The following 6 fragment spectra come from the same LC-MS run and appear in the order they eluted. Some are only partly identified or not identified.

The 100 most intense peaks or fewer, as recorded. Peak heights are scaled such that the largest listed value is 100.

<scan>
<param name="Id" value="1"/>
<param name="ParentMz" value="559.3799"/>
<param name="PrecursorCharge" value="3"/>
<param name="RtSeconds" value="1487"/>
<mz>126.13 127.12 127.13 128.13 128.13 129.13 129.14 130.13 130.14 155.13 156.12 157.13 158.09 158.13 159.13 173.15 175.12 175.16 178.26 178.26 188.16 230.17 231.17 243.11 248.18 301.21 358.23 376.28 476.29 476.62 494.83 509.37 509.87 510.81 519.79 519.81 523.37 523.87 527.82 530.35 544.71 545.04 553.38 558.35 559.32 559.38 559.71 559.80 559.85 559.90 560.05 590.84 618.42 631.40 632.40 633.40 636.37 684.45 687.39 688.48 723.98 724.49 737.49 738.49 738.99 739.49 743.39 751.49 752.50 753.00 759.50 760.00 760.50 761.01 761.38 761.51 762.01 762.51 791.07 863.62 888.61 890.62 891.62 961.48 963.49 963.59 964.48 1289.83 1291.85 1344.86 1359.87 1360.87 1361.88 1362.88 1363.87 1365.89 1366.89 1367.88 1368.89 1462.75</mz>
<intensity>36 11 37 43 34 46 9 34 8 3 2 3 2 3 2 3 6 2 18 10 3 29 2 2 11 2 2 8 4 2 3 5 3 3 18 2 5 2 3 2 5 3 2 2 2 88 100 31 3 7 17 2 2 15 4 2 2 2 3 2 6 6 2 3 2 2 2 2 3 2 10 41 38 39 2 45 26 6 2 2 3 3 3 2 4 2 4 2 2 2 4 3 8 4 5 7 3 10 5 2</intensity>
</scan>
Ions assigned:
mz,ion
376.28,y1
631.40,y4
494.83,y5++
688.48,b2
523.37,b3++
553.38,prec-H2O+++
559.38,prec+++
230.17,whole tag
126.13,tag reporter
127.12,tag reporter
127.13,tag reporter
128.13,tag reporter
128.13,tag reporter
129.13,tag reporter
129.14,tag reporter
130.13,tag reporter
130.14,tag reporter
231.17,whole tag isotope
523.87,b3++ isotope
559.71,prec+++ isotope
632.40,y4 isotope
633.40,y4 2nd isotope
Match: [TMT6plex]-TK[TMT6plex]K[TMT6plex]PGTK[TMT6plex] (90%)

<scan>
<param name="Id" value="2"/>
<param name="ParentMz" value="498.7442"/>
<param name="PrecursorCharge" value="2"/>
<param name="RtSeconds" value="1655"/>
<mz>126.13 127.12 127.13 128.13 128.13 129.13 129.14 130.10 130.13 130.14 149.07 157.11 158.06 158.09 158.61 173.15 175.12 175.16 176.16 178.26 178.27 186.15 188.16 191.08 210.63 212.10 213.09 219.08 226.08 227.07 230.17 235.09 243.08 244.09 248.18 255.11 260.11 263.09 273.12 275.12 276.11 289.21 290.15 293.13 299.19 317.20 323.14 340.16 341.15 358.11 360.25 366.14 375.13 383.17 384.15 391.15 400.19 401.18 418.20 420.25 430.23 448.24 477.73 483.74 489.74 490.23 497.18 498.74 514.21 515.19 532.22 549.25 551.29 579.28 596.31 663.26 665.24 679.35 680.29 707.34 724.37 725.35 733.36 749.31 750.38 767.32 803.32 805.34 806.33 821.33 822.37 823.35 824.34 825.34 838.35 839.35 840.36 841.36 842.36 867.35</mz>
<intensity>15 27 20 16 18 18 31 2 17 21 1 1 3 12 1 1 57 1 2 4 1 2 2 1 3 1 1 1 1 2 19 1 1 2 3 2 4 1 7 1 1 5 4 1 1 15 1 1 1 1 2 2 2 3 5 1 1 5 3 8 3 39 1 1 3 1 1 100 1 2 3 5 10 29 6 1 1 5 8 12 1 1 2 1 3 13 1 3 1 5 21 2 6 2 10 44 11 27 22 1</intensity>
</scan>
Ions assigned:
mz,ion
175.12,y1
418.20,y4
549.25,y5
448.24,b2
579.28,b3
822.37,b6
157.11,y1-H2O
158.09,y1-NH3
400.19,y4-H2O
401.18,y4-NH3
532.22,y5-NH3
430.23,b2-H2O
420.25,a2
551.29,a3
489.74,prec-H2O++
490.23,prec-NH3++
498.74,prec++
244.09,DAG internal
375.13,MDAG internal
230.17,whole tag
126.13,tag reporter
127.12,tag reporter
127.13,tag reporter
128.13,tag reporter
128.13,tag reporter
129.13,tag reporter
129.14,tag reporter
130.13,tag reporter
130.14,tag reporter
Match: [TMT6plex]-M[Oxidation]AMDAGR (60%)

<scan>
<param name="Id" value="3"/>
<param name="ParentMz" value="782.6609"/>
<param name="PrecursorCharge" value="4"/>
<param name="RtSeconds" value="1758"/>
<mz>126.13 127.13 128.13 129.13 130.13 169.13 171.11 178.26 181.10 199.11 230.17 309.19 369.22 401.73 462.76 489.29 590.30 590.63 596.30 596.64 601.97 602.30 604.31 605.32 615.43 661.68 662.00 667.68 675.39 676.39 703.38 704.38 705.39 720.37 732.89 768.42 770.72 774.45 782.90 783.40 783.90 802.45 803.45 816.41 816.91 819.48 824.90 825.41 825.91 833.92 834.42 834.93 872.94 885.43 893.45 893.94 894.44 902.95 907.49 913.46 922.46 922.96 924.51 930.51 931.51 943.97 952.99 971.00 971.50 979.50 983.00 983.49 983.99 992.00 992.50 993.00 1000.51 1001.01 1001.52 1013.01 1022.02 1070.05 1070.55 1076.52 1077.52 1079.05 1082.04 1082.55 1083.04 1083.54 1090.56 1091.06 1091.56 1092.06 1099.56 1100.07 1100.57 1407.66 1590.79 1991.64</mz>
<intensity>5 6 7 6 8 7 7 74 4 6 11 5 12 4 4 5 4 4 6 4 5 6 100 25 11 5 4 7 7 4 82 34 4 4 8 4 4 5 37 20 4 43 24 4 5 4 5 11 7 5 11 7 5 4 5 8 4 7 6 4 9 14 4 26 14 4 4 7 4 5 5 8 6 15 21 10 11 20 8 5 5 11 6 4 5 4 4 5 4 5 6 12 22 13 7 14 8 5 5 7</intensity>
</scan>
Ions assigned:
mz,ion
369.22,y3
924.51,y7
462.76,y7++
833.92,y14++
601.97,y15+++
1000.51,y17++
1099.56,y19++
489.29,b3
604.31,b4
703.38,b5
802.45,b6
930.51,b7
907.49,y7-NH3
825.41,y14-NH3++
893.45,y15-H2O++
893.94,y15-NH3++
992.00,y17-NH3++
1090.56,y19-H2O++
979.50,b17-NH3++
675.39,a5
774.45,a6
171.11,PT-CO internal
181.10,PT-H2O internal
199.11,PT internal
230.17,whole tag
126.13,tag reporter
127.13,tag reporter
128.13,tag reporter
129.13,tag reporter
130.13,tag reporter
602.30,y15+++ isotope
605.32,b4 isotope
676.39,a5 isotope
704.38,b5 isotope
705.39,b5 2nd isotope
803.45,b6 isotope
825.91,y14-NH3++ isotope
894.44,y15-NH3++ isotope
931.51,b7 isotope
992.50,y17-NH3++ isotope
993.00,y17-NH3++ 2nd isotope
1001.01,y17++ isotope
1001.52,y17++ 2nd isotope
1091.06,y19-H2O++ isotope
1091.56,y19-H2O++ 2nd isotope
1092.06,y19-H2O++ 3rd isotope
1100.07,y19++ isotope
1100.57,y19++ 2nd isotope
Match: [TMT6plex]-TASDVVQPTPVHTQGQVNDENRRPPR (99%)

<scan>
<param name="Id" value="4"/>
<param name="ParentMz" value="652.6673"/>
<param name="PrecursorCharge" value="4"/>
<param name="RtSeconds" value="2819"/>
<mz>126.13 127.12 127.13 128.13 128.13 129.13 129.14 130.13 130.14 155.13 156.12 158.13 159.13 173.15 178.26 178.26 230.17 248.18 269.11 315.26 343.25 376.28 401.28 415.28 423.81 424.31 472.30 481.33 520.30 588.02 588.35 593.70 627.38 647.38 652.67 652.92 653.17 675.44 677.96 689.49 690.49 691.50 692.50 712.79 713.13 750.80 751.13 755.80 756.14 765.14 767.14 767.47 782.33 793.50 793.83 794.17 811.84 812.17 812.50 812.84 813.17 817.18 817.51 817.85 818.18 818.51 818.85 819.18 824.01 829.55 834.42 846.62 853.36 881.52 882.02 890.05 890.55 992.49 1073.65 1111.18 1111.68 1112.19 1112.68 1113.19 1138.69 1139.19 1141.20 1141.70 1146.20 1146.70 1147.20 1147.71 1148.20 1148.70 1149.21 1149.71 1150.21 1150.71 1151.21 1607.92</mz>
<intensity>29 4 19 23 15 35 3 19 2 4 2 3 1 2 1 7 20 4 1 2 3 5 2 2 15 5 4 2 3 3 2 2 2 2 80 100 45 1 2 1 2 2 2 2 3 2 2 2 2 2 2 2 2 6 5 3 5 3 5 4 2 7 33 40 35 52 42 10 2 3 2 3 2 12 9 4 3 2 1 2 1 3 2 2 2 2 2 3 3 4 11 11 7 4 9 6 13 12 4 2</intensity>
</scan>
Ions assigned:
mz,ion
376.28,y1
846.62,y3
423.81,y3++
481.33,y4++
627.38,y6++
890.05,y9++
593.70,y9+++
712.79,y10+++
755.80,y11+++
343.25,b1
472.30,b2
829.55,b3
415.28,b3++
677.96,b6++
824.01,b8++
881.52,b9++
588.02,b9+++
315.26,a1
652.67,prec++++
230.17,whole tag
126.13,tag reporter
127.12,tag reporter
127.13,tag reporter
128.13,tag reporter
128.13,tag reporter
129.13,tag reporter
129.14,tag reporter
130.13,tag reporter
130.14,tag reporter
424.31,y3++ isotope
588.35,b9+++ isotope
652.92,prec++++ isotope
653.17,prec++++ 2nd isotope
713.13,y10+++ isotope
756.14,y11+++ isotope
882.02,b9++ isotope
890.55,y9++ isotope
Match: [TMT6plex]-LEK[TMT6plex]PAK[TMT6plex]YEDIK[TMT6plex]K[TMT6plex] (99%)

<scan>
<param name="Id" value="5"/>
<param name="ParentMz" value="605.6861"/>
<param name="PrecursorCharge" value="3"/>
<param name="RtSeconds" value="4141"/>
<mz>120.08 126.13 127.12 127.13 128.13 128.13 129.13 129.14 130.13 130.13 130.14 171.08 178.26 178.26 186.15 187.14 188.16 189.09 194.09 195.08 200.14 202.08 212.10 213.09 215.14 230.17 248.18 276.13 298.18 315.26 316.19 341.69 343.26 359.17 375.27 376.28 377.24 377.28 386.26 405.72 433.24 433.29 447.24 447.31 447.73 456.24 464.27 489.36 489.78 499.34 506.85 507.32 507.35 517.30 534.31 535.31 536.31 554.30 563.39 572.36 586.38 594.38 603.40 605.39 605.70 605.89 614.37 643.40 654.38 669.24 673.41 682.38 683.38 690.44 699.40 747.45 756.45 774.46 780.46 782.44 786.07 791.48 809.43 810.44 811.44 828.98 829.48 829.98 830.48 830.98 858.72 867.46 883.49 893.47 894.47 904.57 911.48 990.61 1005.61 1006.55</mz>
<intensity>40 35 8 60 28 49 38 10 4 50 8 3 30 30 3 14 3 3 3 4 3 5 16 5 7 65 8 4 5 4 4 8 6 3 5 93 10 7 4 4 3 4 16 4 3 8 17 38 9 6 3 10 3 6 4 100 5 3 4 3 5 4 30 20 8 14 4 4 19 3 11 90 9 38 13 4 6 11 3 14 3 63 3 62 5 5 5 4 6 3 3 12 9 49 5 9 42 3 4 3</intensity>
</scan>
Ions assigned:
mz,ion
376.28,y1
489.36,y2
603.40,y3
690.44,y4
791.48,y5
904.57,y6
1005.61,y7
377.24,b1
464.27,b2
535.31,b3
682.38,b4
810.44,b5
911.48,b6
586.38,y3-NH3
673.41,y4-NH3
774.46,y5-NH3
517.30,b3-H2O
893.47,b6-H2O
1006.55,b7-H2O
507.32,a3
654.38,a4
782.44,a5
883.49,a6
171.08,TS-H2O internal
187.14,TI-CO internal
189.09,TS internal
202.08,SN internal
215.14,TI internal
276.13,FQ internal
298.18,TIT-H2O internal
316.19,TIT internal
120.08,imm F
230.17,whole tag
126.13,tag reporter
127.12,tag reporter
127.13,tag reporter
128.13,tag reporter
128.13,tag reporter
129.13,tag reporter
129.14,tag reporter
130.13,tag reporter
130.13,tag reporter
130.14,tag reporter
377.28,y1 isotope
536.31,b3 isotope
683.38,b4 isotope
811.44,b5 isotope
894.47,b6-H2O isotope
Match: [TMT6plex]-FSAFQTITSNIK[TMT6plex] (99%)

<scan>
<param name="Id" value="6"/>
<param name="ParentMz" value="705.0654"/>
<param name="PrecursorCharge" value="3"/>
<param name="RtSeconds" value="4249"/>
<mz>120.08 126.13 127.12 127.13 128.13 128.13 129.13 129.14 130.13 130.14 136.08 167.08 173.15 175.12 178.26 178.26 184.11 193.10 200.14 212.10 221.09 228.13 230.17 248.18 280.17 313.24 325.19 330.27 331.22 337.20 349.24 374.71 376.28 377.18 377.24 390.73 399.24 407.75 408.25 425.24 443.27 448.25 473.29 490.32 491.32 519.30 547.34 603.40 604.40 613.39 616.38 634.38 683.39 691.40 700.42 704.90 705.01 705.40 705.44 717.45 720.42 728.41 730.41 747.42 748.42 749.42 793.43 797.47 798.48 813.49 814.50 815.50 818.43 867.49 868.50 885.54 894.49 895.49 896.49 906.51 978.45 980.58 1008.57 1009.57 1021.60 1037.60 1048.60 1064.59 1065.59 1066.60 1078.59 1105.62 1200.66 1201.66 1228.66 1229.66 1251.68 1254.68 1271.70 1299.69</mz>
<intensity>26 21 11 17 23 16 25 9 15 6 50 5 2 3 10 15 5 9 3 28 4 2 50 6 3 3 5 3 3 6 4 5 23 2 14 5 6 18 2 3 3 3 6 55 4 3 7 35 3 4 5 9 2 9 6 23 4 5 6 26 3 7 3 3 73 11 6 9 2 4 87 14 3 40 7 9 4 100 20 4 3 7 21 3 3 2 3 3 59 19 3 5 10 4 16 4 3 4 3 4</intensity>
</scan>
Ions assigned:
mz,ion
376.28,y1
603.40,y3
717.45,y4
814.50,y5
407.75,y5++
885.54,y6
443.27,y6++
1048.60,y7
1105.62,y8
683.39,y10++
377.24,b1
490.32,b2
547.34,b3
634.38,b4
691.40,b5
748.42,b6
895.49,b7
1008.57,b8
1065.59,b9
1228.66,b10
1299.69,b11
473.29,y2-NH3
700.42,y4-NH3
797.47,y5-NH3
399.24,y5-NH3++
730.41,b6-H2O
349.24,a1
720.42,a6
867.49,a7
980.58,a8
1037.60,a9
1200.66,a10
1271.70,a11
184.11,PN-CO internal
193.10,GY-CO internal
200.14,NL-CO internal
212.10,PN internal
221.09,GY internal
228.13,NL internal
325.19,PNL internal
120.08,imm F
136.08,imm Y
230.17,whole tag
126.13,tag reporter
127.12,tag reporter
127.13,tag reporter
128.13,tag reporter
128.13,tag reporter
129.13,tag reporter
129.14,tag reporter
130.13,tag reporter
130.14,tag reporter
408.25,y5++ isotope
491.32,b2 isotope
604.40,y3 isotope
749.42,b6 isotope
798.48,y5-NH3 isotope
815.50,y5 isotope
868.50,a7 isotope
896.49,b7 isotope
1009.57,b8 isotope
1066.60,b9 isotope
1201.66,a10 isotope
1229.66,b10 isotope
Match: [TMT6plex]-FLGSGGFIGYAPNLNK[TMT6plex] (99%)

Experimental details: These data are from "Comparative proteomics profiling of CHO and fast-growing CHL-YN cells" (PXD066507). The sample was obtained from Cricetulus griseus. Proteolysis: trypsin. Instrument: Orbitrap Fusion Lumos (fragmentation by HCD).